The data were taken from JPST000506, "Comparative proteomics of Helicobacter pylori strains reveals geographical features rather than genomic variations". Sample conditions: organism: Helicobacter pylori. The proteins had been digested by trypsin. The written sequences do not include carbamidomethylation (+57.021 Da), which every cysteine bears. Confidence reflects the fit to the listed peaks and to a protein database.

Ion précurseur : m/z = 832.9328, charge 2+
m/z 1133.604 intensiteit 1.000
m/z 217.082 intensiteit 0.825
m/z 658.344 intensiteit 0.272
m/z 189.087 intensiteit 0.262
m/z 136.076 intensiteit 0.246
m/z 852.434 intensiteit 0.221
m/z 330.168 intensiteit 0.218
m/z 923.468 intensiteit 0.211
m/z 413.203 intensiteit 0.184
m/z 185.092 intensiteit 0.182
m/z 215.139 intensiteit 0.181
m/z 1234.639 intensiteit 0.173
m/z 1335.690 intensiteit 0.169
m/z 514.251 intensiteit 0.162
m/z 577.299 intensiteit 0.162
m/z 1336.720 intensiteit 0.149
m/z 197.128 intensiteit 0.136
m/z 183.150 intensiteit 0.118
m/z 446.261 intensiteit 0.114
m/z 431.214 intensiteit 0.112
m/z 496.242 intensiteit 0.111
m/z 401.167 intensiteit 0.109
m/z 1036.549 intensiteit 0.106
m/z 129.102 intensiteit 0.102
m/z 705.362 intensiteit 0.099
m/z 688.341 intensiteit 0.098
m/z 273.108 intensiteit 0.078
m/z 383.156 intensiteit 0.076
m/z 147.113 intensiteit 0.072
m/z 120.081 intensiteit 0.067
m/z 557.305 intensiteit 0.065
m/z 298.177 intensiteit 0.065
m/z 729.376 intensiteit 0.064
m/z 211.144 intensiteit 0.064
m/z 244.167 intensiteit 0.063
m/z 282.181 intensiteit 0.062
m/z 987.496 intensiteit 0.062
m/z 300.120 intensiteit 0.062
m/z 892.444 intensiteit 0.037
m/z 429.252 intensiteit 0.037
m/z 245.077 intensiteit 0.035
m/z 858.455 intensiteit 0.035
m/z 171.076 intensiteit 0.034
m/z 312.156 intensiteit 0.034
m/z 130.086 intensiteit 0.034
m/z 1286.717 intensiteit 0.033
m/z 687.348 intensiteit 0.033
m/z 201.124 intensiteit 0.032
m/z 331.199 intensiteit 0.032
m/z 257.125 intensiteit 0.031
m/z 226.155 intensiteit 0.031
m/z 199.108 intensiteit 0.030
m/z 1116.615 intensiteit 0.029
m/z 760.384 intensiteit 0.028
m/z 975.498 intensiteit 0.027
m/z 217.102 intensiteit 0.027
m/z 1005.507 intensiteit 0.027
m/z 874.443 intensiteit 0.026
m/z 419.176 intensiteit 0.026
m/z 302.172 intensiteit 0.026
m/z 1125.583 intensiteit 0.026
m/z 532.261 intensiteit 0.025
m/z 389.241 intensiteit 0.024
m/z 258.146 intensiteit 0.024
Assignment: SEITTPLAFQMGLEK
P(correct): 0.99
Molecular formula: C74H121N17O24S | Calculated mass: 1663.8491 Da | Explained intensity: 72% | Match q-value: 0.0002 | Protein match: Phosphate acetyltransferase (pta, A0AAE7PEX6) | Location: 187-201 | Protein's organism: Helicobacter pylori | Measured neutral mass: 1663.851 Da
Assignments:
1133.604: y10
217.082: b2
189.087: a2
852.434: y7
330.168: b3
923.468: y8
413.203: b4-H2O
215.139: int. IT
1234.639: y11
1335.690: y12
514.251: b5-H2O
577.299: y5
197.128: int. IT-H2O
183.150: int. PL-CO
446.261: y4
431.214: b4
1036.549: y9
129.102: y1-H2O
705.362: y6
688.341: y6-NH3
147.113: y1
120.081: immonium F
557.305: int. PLAFQ
211.144: int. PL
282.181: int. PLA
429.252: int. PLAF
312.156: b3-H2O
130.086: y1-NH3
687.348: y6-H2O
199.108: int. TP
302.172: a3
532.261: b5
389.241: y3
258.146: y2-H2O